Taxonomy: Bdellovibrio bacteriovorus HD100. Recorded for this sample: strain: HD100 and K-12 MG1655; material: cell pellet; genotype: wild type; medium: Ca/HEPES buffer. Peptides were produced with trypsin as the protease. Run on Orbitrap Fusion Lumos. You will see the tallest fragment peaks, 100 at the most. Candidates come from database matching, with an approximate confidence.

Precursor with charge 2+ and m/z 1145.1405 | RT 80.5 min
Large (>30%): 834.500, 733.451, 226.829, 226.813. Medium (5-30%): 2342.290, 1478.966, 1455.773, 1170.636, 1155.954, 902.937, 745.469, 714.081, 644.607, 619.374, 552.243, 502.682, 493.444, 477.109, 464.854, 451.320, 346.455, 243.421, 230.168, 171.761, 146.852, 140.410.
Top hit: [+304.2071]-SLNISSYTWVTPANK[+304.2071]
How sure: 90%
Lower-ranked matches: none
Calculated mass: 2288.2662 Da; Precursor error: +0.1 ppm; Matched intensity: 30%; Bond coverage: 5 of 14; Protein: Phenylalanine--tRNA ligase beta subunit (pheT, Q6MMJ1); Taxon: Bdellovibrio bacteriovorus; Neutral mass: 2288.266 Da
Interpreted peaks: 451.320 y1 | 733.451 y4 | 834.500 y5 | 619.374 b3 | 1170.636 b8 | 1455.773 b10